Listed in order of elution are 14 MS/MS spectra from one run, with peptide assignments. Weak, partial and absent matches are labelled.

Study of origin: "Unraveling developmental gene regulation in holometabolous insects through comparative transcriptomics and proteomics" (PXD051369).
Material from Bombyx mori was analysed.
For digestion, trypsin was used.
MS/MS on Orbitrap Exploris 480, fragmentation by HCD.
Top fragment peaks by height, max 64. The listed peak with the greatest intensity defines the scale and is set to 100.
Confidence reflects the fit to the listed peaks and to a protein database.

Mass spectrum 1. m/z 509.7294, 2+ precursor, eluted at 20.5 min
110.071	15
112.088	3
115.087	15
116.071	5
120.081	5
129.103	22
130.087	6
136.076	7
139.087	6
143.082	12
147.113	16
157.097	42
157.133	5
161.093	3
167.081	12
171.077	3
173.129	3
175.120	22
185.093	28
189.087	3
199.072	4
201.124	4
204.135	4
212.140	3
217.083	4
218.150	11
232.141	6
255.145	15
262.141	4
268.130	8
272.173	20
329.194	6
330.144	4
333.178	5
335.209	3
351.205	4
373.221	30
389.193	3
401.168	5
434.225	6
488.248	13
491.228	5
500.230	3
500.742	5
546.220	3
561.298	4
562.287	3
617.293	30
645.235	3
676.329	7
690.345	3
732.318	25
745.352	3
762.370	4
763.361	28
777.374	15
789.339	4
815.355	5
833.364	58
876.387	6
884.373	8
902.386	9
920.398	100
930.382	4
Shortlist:
1. PSTDEDTPR with an M+1 precursor, secure
Modified residues: none; From protein: Uncharacterized protein (A0A8R2LX12); Protein's organism: Bombyx mori; Residues whose order the peaks leave open: none
Assigned peaks:
m/z 175.120: y1
m/z 272.173: y2
m/z 373.221: y3
m/z 488.248: y4
m/z 617.293: y5
m/z 732.318: y6
m/z 833.364: y7
m/z 920.398: y8
m/z 185.093: b2
m/z 401.168: b4
m/z 645.235: b6
m/z 255.145: y2-NH3
m/z 815.355: y7-H2O
m/z 902.386: y8-H2O
m/z 167.081: b2-H2O
m/z 268.130: b3-H2O
m/z 157.097: a2
m/z 161.093: int. ST-CO
m/z 171.077: int. ST-H2O
m/z 189.087: int. ST
m/z 199.072: int. TD-H2O
m/z 217.083: int. TD
m/z 112.088: imm R-NH3

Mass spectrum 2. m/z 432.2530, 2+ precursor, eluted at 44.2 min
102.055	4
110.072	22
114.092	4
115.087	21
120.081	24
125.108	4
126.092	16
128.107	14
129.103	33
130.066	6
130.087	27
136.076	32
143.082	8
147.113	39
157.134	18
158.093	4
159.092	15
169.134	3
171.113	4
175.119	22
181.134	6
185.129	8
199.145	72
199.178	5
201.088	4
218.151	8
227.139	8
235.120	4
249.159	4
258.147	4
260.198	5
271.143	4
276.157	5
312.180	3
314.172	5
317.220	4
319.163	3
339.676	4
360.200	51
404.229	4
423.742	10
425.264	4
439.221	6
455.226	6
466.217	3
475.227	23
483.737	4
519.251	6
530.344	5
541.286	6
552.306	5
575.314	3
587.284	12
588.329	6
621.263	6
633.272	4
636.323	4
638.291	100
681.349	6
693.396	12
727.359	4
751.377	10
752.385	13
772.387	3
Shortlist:
1. [Acetyl]-KYNVGIK, favoured
2. K[Acetyl]YNVGIK, outside chance
Positional isomers that this scan does not fully resolve.
Assigned peaks (best match):
m/z 147.113: y1
m/z 260.198: y2
m/z 317.220: y3
m/z 693.396: y6
m/z 171.113: b1
m/z 129.103: y1-H2O
m/z 130.087: y1-NH3
m/z 587.284: b5-NH3
m/z 423.742: prec-NH3 2+
m/z 136.076: imm Y

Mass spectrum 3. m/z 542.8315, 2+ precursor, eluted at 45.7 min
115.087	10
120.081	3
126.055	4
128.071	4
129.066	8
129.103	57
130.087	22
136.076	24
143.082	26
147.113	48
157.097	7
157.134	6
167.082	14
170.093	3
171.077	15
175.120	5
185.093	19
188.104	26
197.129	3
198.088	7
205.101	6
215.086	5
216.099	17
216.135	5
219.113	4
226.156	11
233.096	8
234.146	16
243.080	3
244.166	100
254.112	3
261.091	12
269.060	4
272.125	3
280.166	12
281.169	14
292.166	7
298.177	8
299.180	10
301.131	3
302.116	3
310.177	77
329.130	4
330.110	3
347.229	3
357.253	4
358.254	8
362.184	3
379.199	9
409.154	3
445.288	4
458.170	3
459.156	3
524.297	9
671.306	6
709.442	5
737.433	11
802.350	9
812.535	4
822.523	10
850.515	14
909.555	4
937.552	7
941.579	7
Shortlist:
1. AAELRPVLSK with an M+1 precursor, secure
Modified residues: none; Residues whose order the peaks leave open: L4-V7
Assigned peaks:
m/z 147.113: y1
m/z 234.146: y2
m/z 347.229: y3
m/z 812.535: y7
m/z 941.579: y8
m/z 143.082: b2
m/z 272.125: b3
m/z 737.433: b7
m/z 850.515: b8
m/z 937.552: b9
m/z 129.103: y1-H2O
m/z 130.087: y1-NH3
m/z 216.135: y2-H2O
m/z 254.112: b3-H2O
m/z 115.087: a2
m/z 709.442: a7
m/z 822.523: a8
m/z 909.555: a9

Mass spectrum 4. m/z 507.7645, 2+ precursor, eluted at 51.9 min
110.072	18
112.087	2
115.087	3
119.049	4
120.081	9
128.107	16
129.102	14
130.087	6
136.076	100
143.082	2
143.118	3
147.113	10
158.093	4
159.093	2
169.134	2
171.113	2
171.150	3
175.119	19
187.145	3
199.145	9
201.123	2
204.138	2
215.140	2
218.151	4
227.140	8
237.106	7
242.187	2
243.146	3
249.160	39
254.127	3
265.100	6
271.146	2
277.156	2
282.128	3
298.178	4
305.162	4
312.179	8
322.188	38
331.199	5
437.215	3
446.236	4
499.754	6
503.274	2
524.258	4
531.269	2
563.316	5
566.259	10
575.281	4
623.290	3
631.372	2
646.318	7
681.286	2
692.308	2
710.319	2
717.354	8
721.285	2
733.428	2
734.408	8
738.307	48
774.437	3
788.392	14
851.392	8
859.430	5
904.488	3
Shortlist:
1. [Acetyl]-LAAAAEAAER, probable
Modified residues: acetylation on the N-terminus; Residues whose order the peaks leave open: A7-E9
Assigned peaks:
m/z 175.119: y1
m/z 446.236: y4
m/z 575.281: y5
m/z 646.318: y6
m/z 717.354: y7
m/z 788.392: y8
m/z 859.430: y9
m/z 227.140: b2
m/z 298.178: b3
m/z 158.093: y1-NH3
m/z 128.107: a1
m/z 199.145: a2
m/z 112.087: imm R-NH3

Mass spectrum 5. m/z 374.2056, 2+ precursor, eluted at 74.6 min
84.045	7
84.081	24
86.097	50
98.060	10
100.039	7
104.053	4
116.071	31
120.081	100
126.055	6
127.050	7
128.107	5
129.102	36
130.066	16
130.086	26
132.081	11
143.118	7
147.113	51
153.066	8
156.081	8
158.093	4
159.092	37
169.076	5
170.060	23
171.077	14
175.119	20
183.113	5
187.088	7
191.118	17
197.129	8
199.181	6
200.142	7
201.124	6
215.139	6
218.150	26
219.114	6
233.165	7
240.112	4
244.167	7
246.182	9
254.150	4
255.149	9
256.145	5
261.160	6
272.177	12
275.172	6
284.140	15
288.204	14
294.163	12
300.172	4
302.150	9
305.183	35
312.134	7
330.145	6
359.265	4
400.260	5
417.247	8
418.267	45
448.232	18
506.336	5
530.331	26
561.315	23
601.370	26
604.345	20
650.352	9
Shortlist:
1. PDFIGAK, probable
Modified residues: none; From protein: Adenosine deaminase (ADGF, A7BEX8); Protein's organism: Bombyx mori; Residues whose order the peaks leave open: D2-I4
Assigned peaks:
m/z 147.113: y1
m/z 218.150: y2
m/z 275.172: y3
m/z 650.352: y6
m/z 129.102: y1-H2O
m/z 130.086: y1-NH3
m/z 201.124: y2-NH3
m/z 84.081: imm K-NH3
m/z 86.097: imm L/I
m/z 120.081: imm F

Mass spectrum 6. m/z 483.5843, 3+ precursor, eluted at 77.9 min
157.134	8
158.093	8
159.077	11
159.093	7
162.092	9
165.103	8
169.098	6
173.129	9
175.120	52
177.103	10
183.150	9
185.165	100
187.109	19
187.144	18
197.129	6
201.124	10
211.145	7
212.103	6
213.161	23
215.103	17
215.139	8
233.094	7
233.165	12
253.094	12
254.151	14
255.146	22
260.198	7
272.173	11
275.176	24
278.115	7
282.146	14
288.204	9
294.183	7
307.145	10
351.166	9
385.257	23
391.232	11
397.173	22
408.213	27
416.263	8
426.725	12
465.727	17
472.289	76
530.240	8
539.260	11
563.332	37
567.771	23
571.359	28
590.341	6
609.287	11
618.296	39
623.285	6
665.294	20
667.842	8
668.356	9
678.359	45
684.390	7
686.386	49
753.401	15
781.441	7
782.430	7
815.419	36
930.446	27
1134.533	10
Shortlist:
1. IVTGFDHDFQLR with an M+1 precursor, secure
Modified residues: none; Residues whose order the peaks leave open: I1-V2
Assigned peaks:
m/z 175.120: y1
m/z 288.204: y2
m/z 416.263: y3
m/z 563.332: y4
m/z 678.359: y5
m/z 815.419: y6
m/z 408.213: y6 2+
m/z 930.446: y7
m/z 465.727: y7 2+
m/z 539.260: y8 2+
m/z 1134.533: y9
m/z 567.771: y9 2+
m/z 618.296: y10 2+
m/z 213.161: b2
m/z 158.093: y1-NH3
m/z 609.287: y10-H2O 2+
m/z 185.165: a2
m/z 159.077: int. TG
m/z 173.129: int. VT-CO
m/z 201.124: int. VT
m/z 253.094: int. DH

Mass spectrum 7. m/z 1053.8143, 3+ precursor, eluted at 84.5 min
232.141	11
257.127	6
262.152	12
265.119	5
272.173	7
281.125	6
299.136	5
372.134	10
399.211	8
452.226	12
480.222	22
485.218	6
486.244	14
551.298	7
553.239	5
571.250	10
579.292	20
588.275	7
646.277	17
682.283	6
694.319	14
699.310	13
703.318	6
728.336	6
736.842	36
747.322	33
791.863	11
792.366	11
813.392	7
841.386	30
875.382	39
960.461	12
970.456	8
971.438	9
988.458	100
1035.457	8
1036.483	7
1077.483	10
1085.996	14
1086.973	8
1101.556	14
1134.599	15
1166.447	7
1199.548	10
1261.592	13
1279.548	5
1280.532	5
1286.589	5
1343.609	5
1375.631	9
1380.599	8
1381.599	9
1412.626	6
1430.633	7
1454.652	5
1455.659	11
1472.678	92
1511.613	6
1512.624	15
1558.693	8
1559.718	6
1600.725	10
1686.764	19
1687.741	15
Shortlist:
1. DAVGHVDFFPNSGSQQPNC[Carbamidomethyl]LLQTC[Carbamidomethyl]SHSR with an M+1 precursor, secure
Modified residues: carbamidomethylation on C19 and carbamidomethylation on C24; Residues whose order the peaks leave open: D1-H5, P10-N11, S27-R28
Assigned peaks:
m/z 262.152: y2
m/z 399.211: y3
m/z 486.244: y4
m/z 646.277: y5
m/z 747.322: y6
m/z 875.382: y7
m/z 1101.556: y9
m/z 1261.592: y10
m/z 1375.631: y11
m/z 1472.678: y12
m/z 736.842: y12 2+
m/z 1600.725: y13
m/z 480.222: b5
m/z 579.292: b6
m/z 694.319: b7
m/z 841.386: b8
m/z 988.458: b9
m/z 1199.548: b11
m/z 1286.589: b12
m/z 1343.609: b13
m/z 1430.633: b14
m/z 1558.693: b15
m/z 1686.764: b16
m/z 1085.996: b20 2+
m/z 1380.599: b25 2+
m/z 971.438: y8-NH3
m/z 1454.652: y12-H2O
m/z 1455.659: y12-NH3
m/z 728.336: y12-NH3 2+
m/z 791.863: y13-H2O 2+
m/z 792.366: y13-NH3 2+
m/z 970.456: b9-H2O
m/z 1412.626: b14-H2O
m/z 1077.483: b20-NH3 2+
m/z 452.226: a5
m/z 551.298: a6
m/z 813.392: a8
m/z 960.461: a9
m/z 257.127: int. QQ
m/z 281.125: int. PNS-H2O
m/z 299.136: int. PNS
m/z 372.134: int. PNC[Carbamidomethyl]
m/z 485.218: int. PNC[Carbamidomethyl]L
m/z 571.250: int. PNSGSQ

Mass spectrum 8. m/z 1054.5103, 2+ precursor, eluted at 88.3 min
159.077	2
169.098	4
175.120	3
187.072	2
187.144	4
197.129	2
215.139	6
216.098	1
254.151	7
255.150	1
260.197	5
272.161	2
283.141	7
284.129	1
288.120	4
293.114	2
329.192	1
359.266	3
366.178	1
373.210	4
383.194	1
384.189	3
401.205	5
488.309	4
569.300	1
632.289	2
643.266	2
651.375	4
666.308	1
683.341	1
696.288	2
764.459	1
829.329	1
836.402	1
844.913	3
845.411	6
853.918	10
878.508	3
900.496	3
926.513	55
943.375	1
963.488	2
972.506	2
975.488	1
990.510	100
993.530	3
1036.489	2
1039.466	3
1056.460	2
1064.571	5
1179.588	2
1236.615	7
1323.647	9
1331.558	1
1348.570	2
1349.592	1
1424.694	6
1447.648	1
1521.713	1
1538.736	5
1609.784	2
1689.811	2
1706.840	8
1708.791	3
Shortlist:
1. LTGEPANTSGDADNLYEVLK with an M+1 precursor, probable
Modified residues: none; From protein: Calponin-homology (CH) domain-containing protein (101735683, A0A8R2AJV9); Protein's organism: Bombyx mori; Residues whose order the peaks leave open: L1-T2, L19-K20
Assigned peaks:
m/z 260.197: y2
m/z 359.266: y3
m/z 488.309: y4
m/z 651.375: y5
m/z 764.459: y6
m/z 878.508: y7
m/z 993.530: y8
m/z 1064.571: y9
m/z 1179.588: y10
m/z 1236.615: y11
m/z 1323.647: y12
m/z 1424.694: y13
m/z 1538.736: y14
m/z 1609.784: y15
m/z 1706.840: y16
m/z 853.918: y16 2+
m/z 215.139: b2
m/z 272.161: b3
m/z 401.205: b4
m/z 569.300: b6
m/z 683.341: b7
m/z 1521.713: y14-NH3
m/z 1689.811: y16-NH3
m/z 844.913: y16-H2O 2+
m/z 845.411: y16-NH3 2+
m/z 197.129: b2-H2O
m/z 254.151: b3-H2O
m/z 383.194: b4-H2O
m/z 666.308: b7-NH3
m/z 187.144: a2
m/z 373.210: a4
m/z 283.141: int. PAN
m/z 288.120: int. TGE
m/z 384.189: int. PANT

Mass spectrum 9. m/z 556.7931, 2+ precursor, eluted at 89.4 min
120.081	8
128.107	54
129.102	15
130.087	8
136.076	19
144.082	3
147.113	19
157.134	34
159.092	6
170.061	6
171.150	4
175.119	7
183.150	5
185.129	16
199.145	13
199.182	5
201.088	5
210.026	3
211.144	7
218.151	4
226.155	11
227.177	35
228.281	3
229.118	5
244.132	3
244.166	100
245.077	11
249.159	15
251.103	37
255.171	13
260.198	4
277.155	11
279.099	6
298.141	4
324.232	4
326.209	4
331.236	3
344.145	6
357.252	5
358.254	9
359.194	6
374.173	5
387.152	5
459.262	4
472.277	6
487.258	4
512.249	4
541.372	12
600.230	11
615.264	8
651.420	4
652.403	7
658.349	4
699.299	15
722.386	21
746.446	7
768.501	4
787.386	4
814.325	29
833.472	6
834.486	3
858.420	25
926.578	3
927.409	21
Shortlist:
1. DYSPEFLIK with an M+1 precursor, uncertain
2. DYSQTTRIK with an M+1 precursor, outside chance
More than one sequence is compatible with the scan.
Assigned peaks (best match):
m/z 147.113: y1
m/z 260.198: y2
m/z 746.446: y6
m/z 833.472: y7
m/z 279.099: b2
m/z 129.102: y1-H2O
m/z 130.087: y1-NH3
m/z 251.103: a2
m/z 120.081: imm F
m/z 136.076: imm Y

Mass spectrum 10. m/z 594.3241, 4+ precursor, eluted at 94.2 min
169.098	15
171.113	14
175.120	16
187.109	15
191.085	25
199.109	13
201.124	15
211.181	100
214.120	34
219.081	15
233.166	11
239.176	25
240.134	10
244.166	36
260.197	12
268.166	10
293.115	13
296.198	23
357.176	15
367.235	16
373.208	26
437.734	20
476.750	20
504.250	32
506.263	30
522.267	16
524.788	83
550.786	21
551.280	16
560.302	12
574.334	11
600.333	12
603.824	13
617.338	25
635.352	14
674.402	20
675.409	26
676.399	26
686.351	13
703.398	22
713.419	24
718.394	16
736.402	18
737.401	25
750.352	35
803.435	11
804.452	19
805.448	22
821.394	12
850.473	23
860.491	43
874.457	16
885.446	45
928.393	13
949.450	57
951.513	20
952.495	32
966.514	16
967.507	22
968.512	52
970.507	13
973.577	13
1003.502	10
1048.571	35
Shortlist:
1. [Acetyl]-LQHTITFSVVSAPTFTTKPEK, favoured
Assigned peaks:
m/z 373.208: y3
m/z 187.109: y3 2+
m/z 703.398: y6
m/z 850.473: y7
m/z 951.513: y8
m/z 1048.571: y9
m/z 524.788: y9 2+
m/z 560.302: y10 2+
m/z 603.824: y11 2+
m/z 522.267: b4
m/z 635.352: b5
m/z 736.402: b6
m/z 970.507: b8
m/z 737.401: y14-H2O 2+
m/z 504.250: b4-H2O
m/z 617.338: b5-H2O
m/z 718.394: b6-H2O
m/z 952.495: b8-H2O
m/z 476.750: b8-H2O 2+
m/z 357.176: int. SAPT

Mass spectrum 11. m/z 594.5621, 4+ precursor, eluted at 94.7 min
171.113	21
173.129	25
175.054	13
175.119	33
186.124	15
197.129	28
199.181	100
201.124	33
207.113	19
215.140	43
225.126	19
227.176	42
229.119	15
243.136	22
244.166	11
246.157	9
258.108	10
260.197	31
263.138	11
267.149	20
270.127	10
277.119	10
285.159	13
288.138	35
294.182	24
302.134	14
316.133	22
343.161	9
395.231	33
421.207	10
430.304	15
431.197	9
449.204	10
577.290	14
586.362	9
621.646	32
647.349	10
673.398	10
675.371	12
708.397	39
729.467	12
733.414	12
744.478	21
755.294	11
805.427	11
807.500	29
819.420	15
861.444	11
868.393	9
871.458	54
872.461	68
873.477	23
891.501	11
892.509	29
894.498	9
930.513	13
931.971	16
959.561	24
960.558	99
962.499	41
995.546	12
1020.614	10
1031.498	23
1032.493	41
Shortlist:
1. ELIGVPEHFDEITTKEEFLK with an M+1 precursor, probable
Modified residues: none; From protein: ADP-dependent glucokinase (A0A8R2R125); Protein's organism: Bombyx mori; Residues whose order the peaks leave open: E1-L2, I3-V5, P6-I12, T14-F18, L19-K20
Assigned peaks:
m/z 260.197: y2
m/z 894.498: y7
m/z 995.546: y8
m/z 931.971: y15 2+
m/z 621.646: y15 3+
m/z 243.136: b2
m/z 647.349: y5-H2O
m/z 225.126: b2-H2O
m/z 395.231: b4-H2O
m/z 215.140: a2

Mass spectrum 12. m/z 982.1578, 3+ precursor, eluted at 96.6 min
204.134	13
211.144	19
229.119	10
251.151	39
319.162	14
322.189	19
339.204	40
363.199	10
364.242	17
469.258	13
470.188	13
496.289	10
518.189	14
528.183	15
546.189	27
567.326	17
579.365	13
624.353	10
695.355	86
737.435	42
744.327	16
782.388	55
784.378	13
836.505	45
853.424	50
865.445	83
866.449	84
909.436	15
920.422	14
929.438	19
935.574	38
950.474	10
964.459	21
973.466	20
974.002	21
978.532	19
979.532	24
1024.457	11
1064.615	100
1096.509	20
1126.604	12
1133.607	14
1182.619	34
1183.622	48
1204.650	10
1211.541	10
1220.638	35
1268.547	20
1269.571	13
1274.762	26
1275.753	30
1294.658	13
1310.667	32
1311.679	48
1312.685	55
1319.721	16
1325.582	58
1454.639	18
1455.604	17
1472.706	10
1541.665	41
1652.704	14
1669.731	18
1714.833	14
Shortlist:
1. KGNPVAGIVVEPIQSEGGDNEASPEFFR with an M+1 precursor, secure
Modified residues: none; From protein: (S)-3-amino-2-methylpropionate transaminase (A0A8R2ASE3); Protein's organism: Bombyx mori; Residues whose order the peaks leave open: K1-V5, P12-I13, N20-E21, P24-E25, F27-R28
Assigned peaks:
m/z 322.189: y2
m/z 469.258: y3
m/z 695.355: y5
m/z 782.388: y6
m/z 853.424: y7
m/z 1096.509: y9
m/z 1211.541: y10
m/z 1268.547: y11
m/z 1325.582: y12
m/z 1454.639: y13
m/z 1541.665: y14
m/z 1669.731: y15
m/z 496.289: b5
m/z 567.326: b6
m/z 624.353: b7
m/z 737.435: b8
m/z 836.505: b9
m/z 935.574: b10
m/z 1064.615: b11
m/z 1274.762: b13
m/z 964.459: y8-H2O
m/z 1652.704: y15-NH3
m/z 211.144: int. PI
m/z 229.119: int. VE
m/z 339.204: int. PIQ

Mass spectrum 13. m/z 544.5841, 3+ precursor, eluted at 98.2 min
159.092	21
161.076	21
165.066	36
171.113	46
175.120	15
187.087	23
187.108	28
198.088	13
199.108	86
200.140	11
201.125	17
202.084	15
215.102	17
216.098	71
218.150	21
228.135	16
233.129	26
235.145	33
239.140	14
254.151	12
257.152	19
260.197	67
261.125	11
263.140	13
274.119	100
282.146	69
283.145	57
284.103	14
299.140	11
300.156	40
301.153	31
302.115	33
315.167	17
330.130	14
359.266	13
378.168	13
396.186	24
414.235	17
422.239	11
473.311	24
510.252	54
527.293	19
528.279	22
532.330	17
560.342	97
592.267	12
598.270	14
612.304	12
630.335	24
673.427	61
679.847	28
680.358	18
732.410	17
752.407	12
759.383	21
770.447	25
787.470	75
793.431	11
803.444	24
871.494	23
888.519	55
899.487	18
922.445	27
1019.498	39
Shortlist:
1. DWFYPYEHAFGAK with an M+1 precursor, secure
Modified residues: none; From protein: GB1/RHD3-type G domain-containing protein (A0A8R2HST4); Protein's organism: Bombyx mori; Residues whose order the peaks leave open: D1-W2, F3-Y4, H8-A9, F10-G11, A12-K13
Assigned peaks:
m/z 218.150: y2
m/z 422.239: y4
m/z 630.335: y6
m/z 759.383: y7
m/z 922.445: y8
m/z 1019.498: y9
m/z 510.252: y9 2+
m/z 302.115: b2
m/z 200.140: y2-H2O
m/z 201.125: y2-NH3
m/z 284.103: b2-H2O
m/z 274.119: a2
m/z 159.092: imm W

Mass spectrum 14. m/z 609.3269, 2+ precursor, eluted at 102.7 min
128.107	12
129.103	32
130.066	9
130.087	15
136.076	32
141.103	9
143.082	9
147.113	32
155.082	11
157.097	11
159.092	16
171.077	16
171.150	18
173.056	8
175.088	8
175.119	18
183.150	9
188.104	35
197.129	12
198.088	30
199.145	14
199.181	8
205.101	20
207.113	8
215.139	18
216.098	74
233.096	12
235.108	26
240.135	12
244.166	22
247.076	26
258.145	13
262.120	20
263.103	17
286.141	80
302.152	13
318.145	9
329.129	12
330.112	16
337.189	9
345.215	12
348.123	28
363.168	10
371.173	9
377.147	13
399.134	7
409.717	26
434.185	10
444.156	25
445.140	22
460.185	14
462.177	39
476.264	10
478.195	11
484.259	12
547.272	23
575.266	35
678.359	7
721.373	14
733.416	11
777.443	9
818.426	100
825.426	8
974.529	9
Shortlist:
1. GDLLPGFC[Carbamidomethyl]LPK with an M+1 precursor, secure
Modified residues: carbamidomethylation on C8; From protein: TOG domain-containing protein (A0A8R2LZP2); Protein's organism: Bombyx mori; Residues whose order the peaks leave open: G1-D2, G6-L9
Assigned peaks:
m/z 147.113: y1
m/z 244.166: y2
m/z 721.373: y6
m/z 818.426: y7
m/z 409.717: y7 2+
m/z 173.056: b2
m/z 286.141: b3
m/z 129.103: y1-H2O
m/z 130.087: y1-NH3
m/z 258.145: a3
m/z 302.152: int. PGF
m/z 371.173: int. C[Carbamidomethyl]LP
m/z 575.266: int. PGFC[Carbamidomethyl]L